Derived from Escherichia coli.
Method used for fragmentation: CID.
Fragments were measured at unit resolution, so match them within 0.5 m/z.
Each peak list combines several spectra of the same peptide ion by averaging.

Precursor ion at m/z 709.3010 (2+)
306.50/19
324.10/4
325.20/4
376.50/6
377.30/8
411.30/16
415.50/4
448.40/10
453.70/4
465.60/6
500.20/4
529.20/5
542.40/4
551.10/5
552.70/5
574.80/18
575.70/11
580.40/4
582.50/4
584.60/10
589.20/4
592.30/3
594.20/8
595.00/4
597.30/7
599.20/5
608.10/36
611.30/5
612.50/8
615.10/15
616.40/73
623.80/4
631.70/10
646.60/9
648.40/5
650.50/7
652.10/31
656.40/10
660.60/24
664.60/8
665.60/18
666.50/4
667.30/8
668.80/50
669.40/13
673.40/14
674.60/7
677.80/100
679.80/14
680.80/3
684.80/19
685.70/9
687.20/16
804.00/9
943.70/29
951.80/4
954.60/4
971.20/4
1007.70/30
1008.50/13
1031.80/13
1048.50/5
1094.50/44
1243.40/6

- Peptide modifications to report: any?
  Yes, modified as follows: oxidation on M6.

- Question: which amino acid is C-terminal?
  Arginine, R.

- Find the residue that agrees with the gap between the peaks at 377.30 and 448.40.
  Gap 71.10: alanine (A), residue mass 71.04.

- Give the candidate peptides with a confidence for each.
  1) DAHSGM(+15.99)SGPNAAMR - 95%

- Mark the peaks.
  y12++: 616.40
y11: 1094.50
y13++: 652.10
y10: 1007.70
b4: 411.30
b6: 615.10
y4: 448.40
y3: 377.30
b6-H2O: 597.30
b3: 324.10

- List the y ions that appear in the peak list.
  y3, y4, y10, y11, y12 and y13.

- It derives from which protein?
  L-lactate dehydrogenase (lldD, P33232), residues 167 to 180.